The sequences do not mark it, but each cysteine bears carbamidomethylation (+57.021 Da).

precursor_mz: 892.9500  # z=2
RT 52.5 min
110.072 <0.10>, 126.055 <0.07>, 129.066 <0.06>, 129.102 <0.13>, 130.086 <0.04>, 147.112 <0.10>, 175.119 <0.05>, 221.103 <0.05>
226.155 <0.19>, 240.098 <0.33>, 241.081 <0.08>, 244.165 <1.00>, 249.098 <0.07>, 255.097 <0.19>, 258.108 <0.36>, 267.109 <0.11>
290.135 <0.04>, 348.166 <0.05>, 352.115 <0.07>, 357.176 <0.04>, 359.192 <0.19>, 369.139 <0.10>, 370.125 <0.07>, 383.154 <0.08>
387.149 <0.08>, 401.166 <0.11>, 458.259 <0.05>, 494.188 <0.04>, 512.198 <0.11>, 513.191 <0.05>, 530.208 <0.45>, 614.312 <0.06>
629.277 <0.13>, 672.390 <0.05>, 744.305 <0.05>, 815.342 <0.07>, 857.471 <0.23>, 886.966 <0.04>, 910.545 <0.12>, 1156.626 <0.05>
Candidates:
- (+42.01)-TEQEVDAIGQTLVDPK, probability 0.99
Modifications: acetylation on the N-terminus
Chemical formula: C76H125N19O30
Precursor mass error: +0.8 ppm
Protein match: Deoxyhypusine hydroxylase (DOHH, Q9BU89)
Position in protein: 3-18
Organism: Homo sapiens
Neutral mass: 1783.885 Da
Peak labels:
110.072 <0.10> "?", 126.055 <0.07> "?", 129.066 <0.06> "?", 129.102 <0.13> "y1-H2O", 130.086 <0.04> "y1-NH3", 147.112 <0.10> "y1", 175.119 <0.05> "?", 221.103 <0.05> "?"
226.155 <0.19> "y2-H2O", 240.098 <0.33> "int EQ-H2O", 241.081 <0.08> "?", 244.165 <1.00> "y2", 249.098 <0.07> "?", 255.097 <0.19> "b2-H2O", 258.108 <0.36> "int EQ", 267.109 <0.11> "?"
290.135 <0.04> "?", 348.166 <0.05> "?", 352.115 <0.07> "?", 357.176 <0.04> "int QEV", 359.192 <0.19> "y3", 369.139 <0.10> "int EQE-H2O", 370.125 <0.07> "?", 383.154 <0.08> "b3-H2O"
387.149 <0.08> "int EQE", 401.166 <0.11> "b3", 458.259 <0.05> "y4", 494.188 <0.04> "?", 512.198 <0.11> "b4-H2O", 513.191 <0.05> "?", 530.208 <0.45> "b4", 614.312 <0.06> "?"
629.277 <0.13> "b5", 672.390 <0.05> "y6", 744.305 <0.05> "b6", 815.342 <0.07> "b7", 857.471 <0.23> "y8", 886.966 <0.04> "?", 910.545 <0.12> "?", 1156.626 <0.05> "y11"

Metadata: The material is from Homo sapiens. Dissociation method: HCD.